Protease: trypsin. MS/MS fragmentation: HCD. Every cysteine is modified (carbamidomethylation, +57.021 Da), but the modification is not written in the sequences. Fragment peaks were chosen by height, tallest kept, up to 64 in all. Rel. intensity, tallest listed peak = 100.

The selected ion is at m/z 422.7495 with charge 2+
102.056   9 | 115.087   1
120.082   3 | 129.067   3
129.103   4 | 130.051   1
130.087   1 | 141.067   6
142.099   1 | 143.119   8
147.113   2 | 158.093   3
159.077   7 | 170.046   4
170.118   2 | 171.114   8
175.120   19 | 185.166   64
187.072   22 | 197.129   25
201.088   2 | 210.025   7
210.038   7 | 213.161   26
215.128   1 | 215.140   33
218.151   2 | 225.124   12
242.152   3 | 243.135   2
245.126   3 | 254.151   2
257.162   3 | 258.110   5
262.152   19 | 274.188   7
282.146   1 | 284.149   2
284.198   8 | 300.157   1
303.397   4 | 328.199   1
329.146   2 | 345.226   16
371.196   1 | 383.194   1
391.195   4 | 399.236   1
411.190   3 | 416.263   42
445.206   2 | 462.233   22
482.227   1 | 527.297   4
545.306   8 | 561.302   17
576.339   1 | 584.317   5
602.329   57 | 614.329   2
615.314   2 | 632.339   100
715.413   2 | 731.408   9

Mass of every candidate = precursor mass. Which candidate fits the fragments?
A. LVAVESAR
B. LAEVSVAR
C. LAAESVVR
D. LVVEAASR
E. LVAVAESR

E, which is LVAVAESR.

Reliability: 99%
Assignments:
102.056 → immonium E
143.119 → internal VA-CO
158.093 → y1-NH3
171.114 → internal VA
175.120 → y1
185.166 → a2
201.088 → internal AE
213.161 → b2
242.152 → internal AVA
245.126 → y2-NH3
262.152 → y2
284.198 → b3
371.196 → internal AVAE
391.195 → y3
445.206 → y4-NH3
462.233 → y4
561.302 → y5
614.329 → y6-H2O
615.314 → y6-NH3
632.339 → y6
731.408 → y7
Probable second peptide in the scan: ELGEAAVR (2+), giving b2 243.135, y2 274.188, b3 300.157, y3 345.226, y4 416.263, y5 545.306, y6 602.329, y7 715.413